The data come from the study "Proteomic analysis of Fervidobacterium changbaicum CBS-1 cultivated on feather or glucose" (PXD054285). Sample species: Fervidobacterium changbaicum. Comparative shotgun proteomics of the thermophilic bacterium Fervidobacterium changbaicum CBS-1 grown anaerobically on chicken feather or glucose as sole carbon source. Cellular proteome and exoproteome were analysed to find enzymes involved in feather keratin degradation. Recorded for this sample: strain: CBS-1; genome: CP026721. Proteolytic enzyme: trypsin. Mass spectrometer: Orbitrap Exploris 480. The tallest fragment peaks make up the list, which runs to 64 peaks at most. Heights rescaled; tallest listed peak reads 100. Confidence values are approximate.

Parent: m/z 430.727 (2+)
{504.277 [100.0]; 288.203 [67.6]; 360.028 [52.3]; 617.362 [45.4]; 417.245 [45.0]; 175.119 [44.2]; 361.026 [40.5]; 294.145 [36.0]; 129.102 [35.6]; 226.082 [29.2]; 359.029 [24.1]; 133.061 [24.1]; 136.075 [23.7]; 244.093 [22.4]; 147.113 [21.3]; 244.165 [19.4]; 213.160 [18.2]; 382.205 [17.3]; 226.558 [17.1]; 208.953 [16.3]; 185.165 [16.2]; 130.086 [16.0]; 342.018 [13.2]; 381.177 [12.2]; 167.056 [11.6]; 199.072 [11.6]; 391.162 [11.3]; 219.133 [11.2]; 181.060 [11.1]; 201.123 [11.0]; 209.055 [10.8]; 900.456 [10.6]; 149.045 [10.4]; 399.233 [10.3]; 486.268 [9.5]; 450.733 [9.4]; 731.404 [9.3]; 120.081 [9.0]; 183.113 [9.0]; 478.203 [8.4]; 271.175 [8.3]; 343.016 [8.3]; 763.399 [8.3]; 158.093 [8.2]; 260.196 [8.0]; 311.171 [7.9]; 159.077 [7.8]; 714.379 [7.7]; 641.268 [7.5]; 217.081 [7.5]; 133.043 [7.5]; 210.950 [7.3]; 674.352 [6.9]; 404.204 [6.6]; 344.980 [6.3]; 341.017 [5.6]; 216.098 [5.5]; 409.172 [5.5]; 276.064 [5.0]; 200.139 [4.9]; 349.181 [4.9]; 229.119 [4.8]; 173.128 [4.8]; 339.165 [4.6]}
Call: ENLSEIR, tentative, 50%; alternatively ENISELR, tentative, 50%
Leucine and isoleucine cannot be told apart here.
Assignments under the best match:
{504.277 [100.0] y4; 288.203 [67.6] y2; 360.028 [52.3] ?; 617.362 [45.4] y5; 417.245 [45.0] y3; 175.119 [44.2] y1; 361.026 [40.5] ?; 294.145 [36.0] ?; 129.102 [35.6] ?; 226.082 [29.2] b2-H2O; 359.029 [24.1] ?; 133.061 [24.1] ?; 136.075 [23.7] ?; 244.093 [22.4] b2; 147.113 [21.3] ?; 244.165 [19.4] ?; 213.160 [18.2] ?; 382.205 [17.3] ?; 226.558 [17.1] ?; 208.953 [16.3] ?; 185.165 [16.2] ?; 130.086 [16.0] ?; 342.018 [13.2] ?; 381.177 [12.2] ?; 167.056 [11.6] ?; 199.072 [11.6] ?; 391.162 [11.3] ?; 219.133 [11.2] ?; 181.060 [11.1] ?; 201.123 [11.0] ?; 209.055 [10.8] ?; 900.456 [10.6] ?; 149.045 [10.4] ?; 399.233 [10.3] y3-H2O; 486.268 [9.5] y4-H2O; 450.733 [9.4] ?; 731.404 [9.3] y6; 120.081 [9.0] ?; 183.113 [9.0] ?; 478.203 [8.4] ?; 271.175 [8.3] y2-NH3; 343.016 [8.3] ?; 763.399 [8.3] ?; 158.093 [8.2] y1-NH3; 260.196 [8.0] ?; 311.171 [7.9] ?; 159.077 [7.8] ?; 714.379 [7.7] y6-NH3; 641.268 [7.5] ?; 217.081 [7.5] ?; 133.043 [7.5] ?; 210.950 [7.3] ?; 674.352 [6.9] ?; 404.204 [6.6] ?; 344.980 [6.3] ?; 341.017 [5.6] ?; 216.098 [5.5] a2; 409.172 [5.5] ?; 276.064 [5.0] ?; 200.139 [4.9] ?; 349.181 [4.9] ?; 229.119 [4.8] ?; 173.128 [4.8] ?; 339.165 [4.6] b3-H2O}